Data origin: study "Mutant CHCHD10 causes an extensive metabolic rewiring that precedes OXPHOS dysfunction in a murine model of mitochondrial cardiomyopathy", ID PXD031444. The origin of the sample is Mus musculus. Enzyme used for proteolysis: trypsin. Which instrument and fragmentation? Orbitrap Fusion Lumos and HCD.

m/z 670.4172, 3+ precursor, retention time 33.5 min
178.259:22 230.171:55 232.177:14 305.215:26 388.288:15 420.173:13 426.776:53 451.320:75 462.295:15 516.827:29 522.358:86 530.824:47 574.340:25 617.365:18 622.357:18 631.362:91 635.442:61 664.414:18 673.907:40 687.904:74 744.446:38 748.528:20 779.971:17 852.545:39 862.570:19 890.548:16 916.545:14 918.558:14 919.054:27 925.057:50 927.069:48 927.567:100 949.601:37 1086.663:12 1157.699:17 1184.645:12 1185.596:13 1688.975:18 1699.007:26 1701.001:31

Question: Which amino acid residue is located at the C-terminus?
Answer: Lysine (K)

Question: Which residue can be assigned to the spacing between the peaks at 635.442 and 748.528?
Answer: A difference of 113.086 is observed; it matches leucine or isoleucine (L/I), residue mass 113.084.

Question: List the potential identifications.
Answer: (+304.21)-K(+304.21)DAHSNLLAK(+304.21) - 99%

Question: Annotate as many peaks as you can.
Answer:
ion	m/z
y1	451.320
y2	522.358
y3	635.442
y4	748.528
y5	862.570
y6	949.601
y7	1086.663
y8	1157.699
b2	852.545
b2++	426.776
b3++	462.295
b4++	530.824
b5++	574.340
b6++	631.362
b7++	687.904
b8++	744.446
b9++	779.971
b6-H2O++	622.357
p-H2O+++	664.414
cleaved tag	305.215

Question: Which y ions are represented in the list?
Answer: y1, y2, y3, y4, y5, y6, y7 and y8.